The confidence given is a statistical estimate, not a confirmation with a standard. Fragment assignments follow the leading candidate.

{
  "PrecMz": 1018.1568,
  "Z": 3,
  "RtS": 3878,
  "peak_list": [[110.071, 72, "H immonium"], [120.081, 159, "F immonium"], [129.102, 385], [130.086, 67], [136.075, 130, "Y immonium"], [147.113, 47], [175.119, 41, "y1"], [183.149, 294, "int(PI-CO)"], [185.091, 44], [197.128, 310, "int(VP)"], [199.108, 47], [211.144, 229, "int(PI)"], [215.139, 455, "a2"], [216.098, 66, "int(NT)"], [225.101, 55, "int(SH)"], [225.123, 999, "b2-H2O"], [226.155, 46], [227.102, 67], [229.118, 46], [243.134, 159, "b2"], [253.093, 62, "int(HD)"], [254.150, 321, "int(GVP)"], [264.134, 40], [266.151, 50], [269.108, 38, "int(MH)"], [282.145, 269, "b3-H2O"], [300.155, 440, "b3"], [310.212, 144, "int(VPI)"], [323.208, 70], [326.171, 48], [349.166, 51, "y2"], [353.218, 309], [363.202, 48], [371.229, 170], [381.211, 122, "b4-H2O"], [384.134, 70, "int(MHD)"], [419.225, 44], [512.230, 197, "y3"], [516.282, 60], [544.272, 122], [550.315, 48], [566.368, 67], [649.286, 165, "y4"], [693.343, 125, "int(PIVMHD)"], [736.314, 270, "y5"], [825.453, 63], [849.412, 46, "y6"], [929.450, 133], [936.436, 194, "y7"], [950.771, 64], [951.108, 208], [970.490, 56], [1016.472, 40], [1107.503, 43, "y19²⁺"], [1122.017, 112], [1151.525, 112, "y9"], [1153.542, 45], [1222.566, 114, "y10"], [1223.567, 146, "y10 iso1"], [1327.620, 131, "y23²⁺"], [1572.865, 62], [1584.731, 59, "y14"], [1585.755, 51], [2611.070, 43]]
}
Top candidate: ELGVPIVMHDYLTGGFTANTSLSHYC(+71.04)R 90%
Chemical formula: C135H206N36O41S2 | Share of listed intensity explained: 69% | Bond coverage: 14 of 26 | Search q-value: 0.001 | Source protein: Ribulose bisphosphate carboxylase large chain (rbcL, O03042) | Species: Arabidopsis thaliana | Order not fixed by the main ion series: E1-L2, P5-M8, H9-T13, G14-T17, N19-T20

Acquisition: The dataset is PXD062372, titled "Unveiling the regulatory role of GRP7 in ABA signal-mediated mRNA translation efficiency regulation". The material is from Arabidopsis thaliana. The sample: material: seedlings, 3 days old; strain: Col-0; genotype: pACTIN2::FLAG-eL18y transgenic; extract: anti-FLAG immunoprecipitate; method: in-gel digest, nanoLC-MS/MS Q Exactive. The enzyme used for digestion was trypsin. For these spectra the fragmentation method was HCD.